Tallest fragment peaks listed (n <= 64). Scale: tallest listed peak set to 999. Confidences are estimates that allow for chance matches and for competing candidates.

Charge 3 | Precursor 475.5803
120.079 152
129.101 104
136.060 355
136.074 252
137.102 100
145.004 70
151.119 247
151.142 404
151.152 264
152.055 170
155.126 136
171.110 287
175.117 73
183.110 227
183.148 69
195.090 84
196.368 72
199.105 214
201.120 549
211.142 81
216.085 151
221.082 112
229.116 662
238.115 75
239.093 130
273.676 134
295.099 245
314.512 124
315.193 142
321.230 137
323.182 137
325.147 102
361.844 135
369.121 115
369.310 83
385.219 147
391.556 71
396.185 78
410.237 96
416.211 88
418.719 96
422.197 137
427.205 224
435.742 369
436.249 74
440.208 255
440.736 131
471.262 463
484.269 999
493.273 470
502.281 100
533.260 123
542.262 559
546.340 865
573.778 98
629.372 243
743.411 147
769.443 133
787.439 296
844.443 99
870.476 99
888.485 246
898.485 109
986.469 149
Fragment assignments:
y1: 155.126
y2: 321.230
y4: 546.340
y4(2+): 273.676
y8: 986.469
y9(2+): 542.262
y9(3+): 361.844
b2: 229.116
y5-H3PO4: 629.372
y5-H3PO4(2+): 315.193
y7-H3PO4: 787.439
y8-H3PO4: 888.485
y9-H3PO4(2+): 493.273
y9-H2O(2+): 533.260
a2: 201.120
Proposed sequence: LDIPTGTT(+79.97)PQR(+10.01)K(+8.01)
ID confidence: 0.98
Matched intensity: 36%; Source protein: Kinesin-like protein KIF11 (KIF11, P52732); Precursor neutral mass: 1423.719 Da; Order taken from the database: L1-D2, T5-T8, P9-Q10

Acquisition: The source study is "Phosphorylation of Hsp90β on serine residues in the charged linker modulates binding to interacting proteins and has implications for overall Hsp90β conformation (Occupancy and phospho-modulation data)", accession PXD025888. Sampled organism(s): Homo sapiens. The spectra were recorded on Orbitrap Fusion.